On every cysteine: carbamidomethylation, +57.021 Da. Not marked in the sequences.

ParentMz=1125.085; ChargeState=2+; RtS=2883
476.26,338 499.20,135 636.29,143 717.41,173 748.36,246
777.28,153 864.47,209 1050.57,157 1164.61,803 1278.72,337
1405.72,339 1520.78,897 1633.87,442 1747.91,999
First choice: TTEGLNLDQLNSVFAAVGFPR (probable, 90%)
PTMs: none
Calculated mass: 2248.1488 Da
Matched intensity: 75%
Protein match: GCN5-related N-acetyltransferase 1, chloroplastic (SNAT2, Q9C666)
Protein positions: 63-83
Organism: Arabidopsis thaliana
Explained peaks: 1747.91 y16; 1520.78 y14; 1164.61 y11; 1633.87 y15; 476.26 y4; 864.47 y8; 717.41 y7; 1050.57 y10

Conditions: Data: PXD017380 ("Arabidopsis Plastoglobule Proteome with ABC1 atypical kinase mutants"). The sample is from Arabidopsis thaliana. Experimental condition: strain: Col-0; time: 2.5 weeks growth; medium: soil, 16 hour photoperiod. Proteins were digested with trypsin. The instrument used was Q Exactive.